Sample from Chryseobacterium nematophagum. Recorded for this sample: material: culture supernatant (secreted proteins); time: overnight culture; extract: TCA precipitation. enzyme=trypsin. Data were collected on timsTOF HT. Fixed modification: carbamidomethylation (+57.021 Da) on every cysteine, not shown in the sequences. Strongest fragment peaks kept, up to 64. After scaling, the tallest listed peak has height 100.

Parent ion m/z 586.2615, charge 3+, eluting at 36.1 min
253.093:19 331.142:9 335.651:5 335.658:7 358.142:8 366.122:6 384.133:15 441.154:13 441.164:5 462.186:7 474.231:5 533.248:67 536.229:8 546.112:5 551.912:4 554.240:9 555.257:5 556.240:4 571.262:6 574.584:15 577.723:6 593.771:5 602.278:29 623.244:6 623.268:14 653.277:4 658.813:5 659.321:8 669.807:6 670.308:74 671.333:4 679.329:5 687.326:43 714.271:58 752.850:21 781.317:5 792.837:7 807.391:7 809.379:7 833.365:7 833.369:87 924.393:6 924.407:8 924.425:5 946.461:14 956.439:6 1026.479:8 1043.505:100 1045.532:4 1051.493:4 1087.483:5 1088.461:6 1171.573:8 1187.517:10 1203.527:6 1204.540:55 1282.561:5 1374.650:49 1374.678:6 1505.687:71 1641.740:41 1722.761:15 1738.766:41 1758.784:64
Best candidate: DHMGICPLYHGWDR
Confidence: secure
Modifications: only the fixed ones
Chemical formula: C77H109N23O21S2
Explained intensity: 57%
Bonds covered: 10 of 13
Matched peaks:
* 253.093 = b2
* 331.142 = internal-GIC
* 335.658 = y5 2+
* 366.122 = b3-H2O
* 384.133 = b3
* 441.154 = b4
* 462.186 = internal-MGIC
* 533.248 = y4
* 536.229 = b5-H2O
* 554.240 = b5
* 602.278 = y9 2+
* 653.277 = y5-NH3
* 658.813 = y10 2+
* 670.308 = y5
* 687.326 = y11 2+
* 714.271 = b6
* 752.850 = y12 2+
* 833.369 = y6
* 924.407 = b8
* 946.461 = y7
* 1026.479 = y8-NH3
* 1043.505 = y8
* 1087.483 = b9
* 1203.527 = y9
* 1641.740 = y13